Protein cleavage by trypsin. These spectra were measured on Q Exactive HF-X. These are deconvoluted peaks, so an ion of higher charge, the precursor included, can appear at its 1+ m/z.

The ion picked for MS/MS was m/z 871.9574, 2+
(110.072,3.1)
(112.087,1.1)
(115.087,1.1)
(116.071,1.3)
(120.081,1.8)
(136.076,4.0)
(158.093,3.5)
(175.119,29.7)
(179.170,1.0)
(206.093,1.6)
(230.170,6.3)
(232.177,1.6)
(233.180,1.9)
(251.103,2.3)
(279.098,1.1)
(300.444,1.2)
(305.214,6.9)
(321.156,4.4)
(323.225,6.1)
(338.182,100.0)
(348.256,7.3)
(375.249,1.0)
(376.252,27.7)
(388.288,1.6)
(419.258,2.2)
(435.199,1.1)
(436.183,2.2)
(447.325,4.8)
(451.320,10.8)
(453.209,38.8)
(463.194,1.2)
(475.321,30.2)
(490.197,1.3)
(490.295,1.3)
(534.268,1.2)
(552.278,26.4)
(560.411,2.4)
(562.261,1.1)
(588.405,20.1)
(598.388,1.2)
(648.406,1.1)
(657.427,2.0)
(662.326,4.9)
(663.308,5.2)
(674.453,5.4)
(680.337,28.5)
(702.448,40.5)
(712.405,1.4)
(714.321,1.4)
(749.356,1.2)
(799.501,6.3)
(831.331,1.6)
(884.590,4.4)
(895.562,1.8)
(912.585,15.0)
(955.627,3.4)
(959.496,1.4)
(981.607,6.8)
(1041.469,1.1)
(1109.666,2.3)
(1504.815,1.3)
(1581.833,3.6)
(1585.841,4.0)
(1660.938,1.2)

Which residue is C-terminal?
It is arginine (R).

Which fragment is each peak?
175.12 = y1 +R, 338.18 = y2 +Y, 453.21 = y3 +D, 552.28 = y4 +V, 680.34 = y5 +Q, 831.33 = y6 +C(+47.98), 1041.47 = y8 +PL, 376.25 = b1 +(+304.21)-A, 475.32 = b2 +V, 588.41 = b3 +L, 702.45 = b4 +N, 799.50 = b5 +P, 912.59 = b6 +L, 158.09 = y1-NH3, 321.16 = y2-NH3, 435.20 = y3-H2O, 436.18 = y3-NH3, 534.27 = y4-H2O, 662.33 = y5-H2O, 663.31 = y5-NH3, 895.56 = b6-NH3, 348.26 = a1, 447.33 = a2, 560.41 = a3, 674.45 = a4, 884.59 = a6, 251.10 = internal DY-CO, 279.10 = internal DY, 490.20 = internal PLC(+47.98)Q, 112.09 = immonium R-NH3, 136.08 = immonium Y, 305.21 = whole tag

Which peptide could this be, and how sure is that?
1) (+304.21)-AVLNPLC(+47.98)QVDYR [highly likely]

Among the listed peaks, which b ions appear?
b1, b2, b3, b4, b5 and b6.

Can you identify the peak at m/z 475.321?
The peak at m/z 475.321 is the ion b2, which here means the first 2 residues (AV), charge 1+.

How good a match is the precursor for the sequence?
Expected m/z 871.9570; deviation +0.5 ppm.

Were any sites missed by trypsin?
Zero.